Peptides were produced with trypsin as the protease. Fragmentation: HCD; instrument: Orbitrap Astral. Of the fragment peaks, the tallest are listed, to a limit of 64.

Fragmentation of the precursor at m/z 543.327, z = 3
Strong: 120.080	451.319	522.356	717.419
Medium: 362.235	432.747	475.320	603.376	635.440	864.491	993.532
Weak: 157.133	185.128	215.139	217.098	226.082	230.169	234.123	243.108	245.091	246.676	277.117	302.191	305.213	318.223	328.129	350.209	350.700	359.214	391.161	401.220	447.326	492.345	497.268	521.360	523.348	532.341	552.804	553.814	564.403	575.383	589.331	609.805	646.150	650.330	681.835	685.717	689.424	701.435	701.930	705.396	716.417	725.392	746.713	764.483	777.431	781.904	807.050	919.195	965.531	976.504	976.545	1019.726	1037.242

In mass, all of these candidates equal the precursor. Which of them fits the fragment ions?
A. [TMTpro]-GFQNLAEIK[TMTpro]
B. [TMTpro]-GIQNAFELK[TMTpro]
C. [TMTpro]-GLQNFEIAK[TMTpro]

Answer: C

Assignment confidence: firm
What each peak is:
Imm-F 120.080
b4 717.419
y2 522.356
y1 451.319
b3 603.376
b2 475.320
y3 635.440
b6 993.532
b1 362.235
b5 864.491
cleaved tag 305.213
a2 447.326
int FE 277.117
a3 575.383
int QN 243.108
y3^2+ 318.223
int IA 185.128
a4 689.424
int NFE 391.161
int IA-CO 157.133
a6 965.531
y4 764.483
b6-NH3 976.504